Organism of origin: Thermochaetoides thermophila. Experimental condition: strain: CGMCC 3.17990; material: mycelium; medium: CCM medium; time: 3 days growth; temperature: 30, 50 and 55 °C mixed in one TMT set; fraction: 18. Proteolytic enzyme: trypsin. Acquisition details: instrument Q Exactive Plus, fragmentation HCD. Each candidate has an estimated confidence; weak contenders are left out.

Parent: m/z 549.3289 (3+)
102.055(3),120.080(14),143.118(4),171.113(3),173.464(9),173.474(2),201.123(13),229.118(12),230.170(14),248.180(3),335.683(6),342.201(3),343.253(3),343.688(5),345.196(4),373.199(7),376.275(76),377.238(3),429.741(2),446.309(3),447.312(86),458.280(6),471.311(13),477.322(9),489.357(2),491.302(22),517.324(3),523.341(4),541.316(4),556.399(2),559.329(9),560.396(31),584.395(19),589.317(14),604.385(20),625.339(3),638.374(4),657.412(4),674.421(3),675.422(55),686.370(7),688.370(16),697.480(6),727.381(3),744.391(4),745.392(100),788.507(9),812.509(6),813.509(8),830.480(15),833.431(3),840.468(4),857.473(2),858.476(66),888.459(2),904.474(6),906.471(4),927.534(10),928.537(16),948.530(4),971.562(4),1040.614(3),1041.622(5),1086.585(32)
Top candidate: (+229.16)-DLTEGLLDLAK(+229.16)
How sure: 0.99
Formula: C68[13C]8H130N14[15N]2O23
Monoisotopic mass: 1644.9704 Da
Species: Chaetomium thermophilum
Residues the ladder does not order: none
Identified fragments:
102.055(3) = imm. E,120.080(14) = ?,143.118(4) = int. GL-28,171.113(3) = int. GL,173.464(9) = ?,173.474(2) = ?,201.123(13) = int. LD-28,229.118(12) = int. LD,230.170(14) = tag ion,248.180(3) = ?,335.683(6) = ?,342.201(3) = int. LLD,343.253(3) = ?,343.688(5) = ?,345.196(4) = b1,373.199(7) = ?,376.275(76) = y1,377.238(3) = ?,429.741(2) = ?,446.309(3) = ?,447.312(86) = y2,458.280(6) = b2,471.311(13) = ?,477.322(9) = ?,489.357(2) = ?,491.302(22) = ?,517.324(3) = ?,523.341(4) = ?,541.316(4) = b3-18,556.399(2) = ?,559.329(9) = b3,560.396(31) = y3,584.395(19) = ?,589.317(14) = ?,604.385(20) = ?,625.339(3) = ?,638.374(4) = ?,657.412(4) = y4-18,674.421(3) = ?,675.422(55) = y4,686.370(7) = ?,688.370(16) = b4,697.480(6) = ?,727.381(3) = b5-18,744.391(4) = ?,745.392(100) = b5,788.507(9) = y5,812.509(6) = ?,813.509(8) = ?,830.480(15) = a6,833.431(3) = ?,840.468(4) = b6-18,857.473(2) = ?,858.476(66) = b6,888.459(2) = ?,904.474(6) = ?,906.471(4) = ?,927.534(10) = ?,928.537(16) = ?,948.530(4) = ?,971.562(4) = b7,1040.614(3) = ?,1041.622(5) = ?,1086.585(32) = b8